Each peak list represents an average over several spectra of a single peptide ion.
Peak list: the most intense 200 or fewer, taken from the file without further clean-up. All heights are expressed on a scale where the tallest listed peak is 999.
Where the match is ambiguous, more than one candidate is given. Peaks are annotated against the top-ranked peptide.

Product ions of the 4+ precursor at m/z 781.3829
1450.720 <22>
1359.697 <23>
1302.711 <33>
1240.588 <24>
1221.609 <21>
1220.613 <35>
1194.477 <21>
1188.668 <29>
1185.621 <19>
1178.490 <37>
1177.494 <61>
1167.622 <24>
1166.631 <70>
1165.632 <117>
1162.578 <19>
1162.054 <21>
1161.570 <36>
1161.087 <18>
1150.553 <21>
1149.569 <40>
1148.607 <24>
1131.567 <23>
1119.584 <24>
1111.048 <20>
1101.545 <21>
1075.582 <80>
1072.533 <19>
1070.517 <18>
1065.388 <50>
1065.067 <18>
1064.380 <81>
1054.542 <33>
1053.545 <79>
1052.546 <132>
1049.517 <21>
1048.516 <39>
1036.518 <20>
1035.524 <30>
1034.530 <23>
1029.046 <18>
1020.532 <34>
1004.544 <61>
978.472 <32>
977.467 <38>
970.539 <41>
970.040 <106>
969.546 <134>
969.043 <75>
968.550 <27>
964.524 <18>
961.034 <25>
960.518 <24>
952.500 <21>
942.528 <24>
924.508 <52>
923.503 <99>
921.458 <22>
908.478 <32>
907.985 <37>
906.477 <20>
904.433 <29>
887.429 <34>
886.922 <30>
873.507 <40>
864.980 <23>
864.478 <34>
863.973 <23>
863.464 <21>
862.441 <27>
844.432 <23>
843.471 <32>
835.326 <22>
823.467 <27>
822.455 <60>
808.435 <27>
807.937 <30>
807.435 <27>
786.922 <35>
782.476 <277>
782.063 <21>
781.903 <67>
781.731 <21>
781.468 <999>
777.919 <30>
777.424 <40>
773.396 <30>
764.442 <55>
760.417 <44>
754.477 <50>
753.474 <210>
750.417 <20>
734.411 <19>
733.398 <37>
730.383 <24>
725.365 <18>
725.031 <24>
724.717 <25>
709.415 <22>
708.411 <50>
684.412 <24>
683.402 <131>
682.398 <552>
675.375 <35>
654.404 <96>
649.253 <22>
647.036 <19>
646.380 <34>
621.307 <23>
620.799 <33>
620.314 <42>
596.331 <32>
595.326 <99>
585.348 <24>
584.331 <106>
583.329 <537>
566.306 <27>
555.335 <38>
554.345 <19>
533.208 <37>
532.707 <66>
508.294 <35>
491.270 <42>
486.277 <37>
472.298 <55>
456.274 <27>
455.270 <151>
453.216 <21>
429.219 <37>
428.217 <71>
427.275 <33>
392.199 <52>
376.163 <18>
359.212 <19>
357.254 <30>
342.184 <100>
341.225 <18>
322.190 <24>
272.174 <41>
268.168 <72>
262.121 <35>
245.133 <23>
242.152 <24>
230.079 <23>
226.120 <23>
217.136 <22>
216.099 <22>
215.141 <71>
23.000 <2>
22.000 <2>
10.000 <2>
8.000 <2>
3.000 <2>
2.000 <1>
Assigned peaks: {"392.199": "y_4", "491.270": "y_5 +V", "620.314": "y_6 +E", "733.398": "y_7 +L", "862.441": "y_8 +E", "977.467": "y_9 +D", "1048.516": "y_10 +A", "1149.569": "y_11 +T", "1220.613": "y_12 +A", "1111.048": "y_21(2+)", "1161.570": "y_22(2+) +T", "215.141": "b_2 +LT", "844.432": "y_8-H2O", "268.168": "b_3-H2O", "621.307": "y_6 iso1", "734.411": "y_7 iso1", "978.472": "y_9 iso1", "1049.517": "y_10 iso1", "1150.553": "y_11 iso1", "1162.054": "y_22(2+) iso1", "1221.609": "y_12 iso1"}
Leading candidate: LTAITDWTAEN[Deamidated]VHHAIQATADELEVGMGK (probable, 90%)
Formula: C135H212N36O47S; Calculated monoisotopic mass: 3121.5026 Da; Order taken from the database: L1-T2, A3-W7, A9-Q17, G26-K29

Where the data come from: This one is from Escherichia coli. The technique used to fragment the peptides was HCD.